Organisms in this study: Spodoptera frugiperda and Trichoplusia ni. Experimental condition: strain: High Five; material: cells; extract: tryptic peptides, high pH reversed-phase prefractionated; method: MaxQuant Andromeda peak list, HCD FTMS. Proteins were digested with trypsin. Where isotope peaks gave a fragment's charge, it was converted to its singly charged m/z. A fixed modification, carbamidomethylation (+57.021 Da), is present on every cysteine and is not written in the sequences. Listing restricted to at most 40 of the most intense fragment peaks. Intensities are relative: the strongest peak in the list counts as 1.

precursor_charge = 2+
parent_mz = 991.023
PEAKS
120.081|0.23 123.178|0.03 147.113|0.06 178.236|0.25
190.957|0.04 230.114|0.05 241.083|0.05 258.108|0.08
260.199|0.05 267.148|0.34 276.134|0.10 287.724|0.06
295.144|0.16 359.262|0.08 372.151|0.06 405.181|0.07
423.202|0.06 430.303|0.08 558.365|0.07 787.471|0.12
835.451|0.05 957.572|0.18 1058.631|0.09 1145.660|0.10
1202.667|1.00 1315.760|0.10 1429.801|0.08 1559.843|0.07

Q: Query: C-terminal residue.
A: Lysine, written K.

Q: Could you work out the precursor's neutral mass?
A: 1980.031 Da, calculated as (m/z − 1.00728) × 2.

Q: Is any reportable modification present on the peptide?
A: Negative.

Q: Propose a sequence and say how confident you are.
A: FFQENLGSTGLTQQAVLK
Reliability: firm
Runners-up: none

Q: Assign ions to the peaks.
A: y1 = 147.113, y2 = 260.199, y3 = 359.262, y4 = 430.303, y5 = 558.365, y7 = 787.471, y9 = 957.572, y10 = 1058.631, y11 = 1145.660, y12 = 1202.667, y13 = 1315.760, y14 = 1429.801, b2 = 295.144, b3 = 423.202, y16-NH3^2 = 835.451, a2 = 267.148, internal-TQ = 230.114, internal-QE = 258.108, internal-FQ = 276.134, internal-QEN = 372.151, imm(F) = 120.081

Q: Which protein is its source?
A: RRP12-like protein (LOC113502798, A0A7E5WHR7, Trichoplusia ni), residues 40 to 57.

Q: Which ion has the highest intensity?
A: The peak at m/z 1202.667 comes from y12, that is, the last 12 residues (GSTGLTQQAVLK), charge 1+.

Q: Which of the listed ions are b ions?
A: b2 and b3.